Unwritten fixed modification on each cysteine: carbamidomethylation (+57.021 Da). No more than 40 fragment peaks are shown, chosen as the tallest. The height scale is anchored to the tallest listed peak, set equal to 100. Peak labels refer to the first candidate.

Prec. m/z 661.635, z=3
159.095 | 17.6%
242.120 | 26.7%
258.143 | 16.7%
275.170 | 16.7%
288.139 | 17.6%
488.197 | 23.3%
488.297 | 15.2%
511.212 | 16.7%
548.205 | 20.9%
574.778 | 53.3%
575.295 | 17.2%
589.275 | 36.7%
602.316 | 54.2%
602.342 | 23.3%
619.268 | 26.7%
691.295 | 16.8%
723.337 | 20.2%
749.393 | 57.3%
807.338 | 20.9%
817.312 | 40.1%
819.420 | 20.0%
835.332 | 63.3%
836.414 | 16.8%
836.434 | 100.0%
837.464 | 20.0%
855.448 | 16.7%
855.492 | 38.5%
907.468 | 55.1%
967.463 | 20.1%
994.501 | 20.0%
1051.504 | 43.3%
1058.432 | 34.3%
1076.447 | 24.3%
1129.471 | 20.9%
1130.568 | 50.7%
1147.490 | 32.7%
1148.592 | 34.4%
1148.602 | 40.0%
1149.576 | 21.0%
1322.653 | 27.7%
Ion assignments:
275.17  y2
602.32  y5
749.39  y6
836.43  y7
907.47  y8
994.50  y9
1051.50  y10
1148.59  y11
574.78  y11(2+)
288.14  b2
835.33  b7
1076.45  b10
1147.49  b11
258.14  y2-NH3
1130.57  y11-H2O
817.31  b7-H2O
1058.43  b10-H2O
1129.47  b11-H2O
807.34  a7
Leading candidate: WTAEMSEPGSASFNNVQK
How sure: secure
Modifications: none | Calculated monoisotopic mass: 1981.8840 Da | Bonds covered: 9 of 17 | From protein: Uncharacterized protein (D915_004303, A0A4E0RDY1) | Protein's organism: Fasciola hepatica | Order not fixed by the main ion series: W1-T2, A3-E7, N14-V16, Q17-K18

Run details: Taxon: Fasciola hepatica. The study characterises the protein cargo of extracellular vesicles released in vitro by adult Fasciola hepatica and isolated by a gravity flow dialysis method, comparing it with vesicles from differential centrifugation, and tests their immunomodulatory effects on murine dendritic cells. The deposited data are a shotgun proteomics identification of the gravity-flow vesicles. Experimental condition: material: extracellular vesicles from excretory-secretory products; time: adult stage, 5 h culture; extract: gravity flow dialysis isolation. Peptides were produced with trypsin as the protease.